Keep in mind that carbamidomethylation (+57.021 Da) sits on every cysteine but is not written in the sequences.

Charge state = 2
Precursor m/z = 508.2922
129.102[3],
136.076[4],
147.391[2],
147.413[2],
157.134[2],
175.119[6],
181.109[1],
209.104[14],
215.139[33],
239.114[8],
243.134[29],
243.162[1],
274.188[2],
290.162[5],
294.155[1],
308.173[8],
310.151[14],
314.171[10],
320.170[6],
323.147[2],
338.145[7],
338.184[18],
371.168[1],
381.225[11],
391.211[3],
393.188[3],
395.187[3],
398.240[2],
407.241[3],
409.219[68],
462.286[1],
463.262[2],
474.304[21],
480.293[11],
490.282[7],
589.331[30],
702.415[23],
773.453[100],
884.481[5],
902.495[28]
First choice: LEALDSIVR
Conf.: near certain, 99%
Modified residues: none
Elemental formula: C44H78N12O15
Theoretical neutral mass: 1014.5710 Da
Mass error: -1.1 ppm
Intensity explained: 58%
Backbone bonds with an ion: 7 of 8
From protein: JNK-interacting protein 3 (LOC113506656, A0A7E5WWT9)
Residues: 121-129
Order not shown by the fragments: S6-I7
Peak labels:
| m/z | ion |
|---|---|
| 175.119 | y1 |
| 274.188 | y2 |
| 474.304 | y4 |
| 589.331 | y5 |
| 702.415 | y6 |
| 773.453 | y7 |
| 902.495 | y8 |
| 243.134 | b2 |
| 314.171 | b3 |
| 884.481 | y8-H2O |
| 215.139 | a2 |

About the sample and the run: Species listed for the study: Spodoptera frugiperda and Trichoplusia ni. Recorded for this sample: strain: High Five; material: cells; extract: tryptic peptides, high pH reversed-phase prefractionated; method: MaxQuant Andromeda peak list, HCD FTMS. Peptides were generated by digestion with trypsin. The software merged each recognised isotope cluster into one peak at charge 1.